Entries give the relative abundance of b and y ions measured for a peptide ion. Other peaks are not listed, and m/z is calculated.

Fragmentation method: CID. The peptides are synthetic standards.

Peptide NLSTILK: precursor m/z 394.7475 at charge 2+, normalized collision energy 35
147.113 33 y1
228.134 288 b2
260.197 24 y2
281.184 5 y5^2
315.166 12 b3
337.726 24 y6^2
373.281 13 y3
416.214 2 b4
474.329 42 y4
529.298 8 b5
561.361 999 y5
642.382 16 b6
674.445 28 y6

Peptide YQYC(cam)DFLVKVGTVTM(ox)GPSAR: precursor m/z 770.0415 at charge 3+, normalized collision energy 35
244.135 1 y5^2
246.156 4 y2
292.129 147 b2
333.188 4 y3
368.176 30 y7^2
417.711 8 y8^2
430.241 36 y4
455.193 23 b3
468.234 10 y9^2
487.262 129 y5
496.745 4 y10^2
546.279 5 y11^2
609.287 13 b9^2
610.327 70 y12^2
615.223 17 b4
634.298 57 y6
658.821 40 b10^2
659.861 58 y13^2
687.332 11 b11^2
716.403 46 y14^2
730.250 41 b5
735.345 176 y7
737.855 57 b12^2
787.390 12 b13^2
789.937 27 y15^2
834.414 57 y8
837.913 11 b14^2
847.451 75 y16^2
877.319 15 b6
927.466 171 y17^2
935.461 37 y9
939.942 29 b16^2
988.468 5 b17^2
990.403 46 b7
992.483 93 y10
1008.998 999 y18^2
1067.503 12 b19^2
1073.027 20 y19^2
1089.471 130 b8
1091.551 43 y11
1217.566 11 b9
1219.646 4 y12
1316.634 10 b10
1318.715 4 y13
1373.656 7 b11
1573.772 5 b13
1693.894 3 y16

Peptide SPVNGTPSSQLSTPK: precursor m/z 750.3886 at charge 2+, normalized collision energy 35
244.166 91 y2
284.160 58 b3
345.213 36 y3
380.714 11 y7^2
398.203 43 b4
424.230 23 y8^2
432.245 29 y4
455.225 17 b5
472.756 55 y9^2
523.280 44 y10^2
545.329 74 y5
551.791 9 y11^2
556.273 101 b6
608.812 61 y12^2
653.325 47 b7
658.346 116 y13^2
673.388 31 y6
760.420 20 y7
827.389 13 b9
847.452 46 y8
944.505 999 y9
955.448 16 b10
1045.552 155 y10
1068.532 21 b11
1102.574 286 y11
1155.564 15 b12
1216.617 81 y12
1256.612 48 b13
1315.685 10 y13
1353.664 43 b14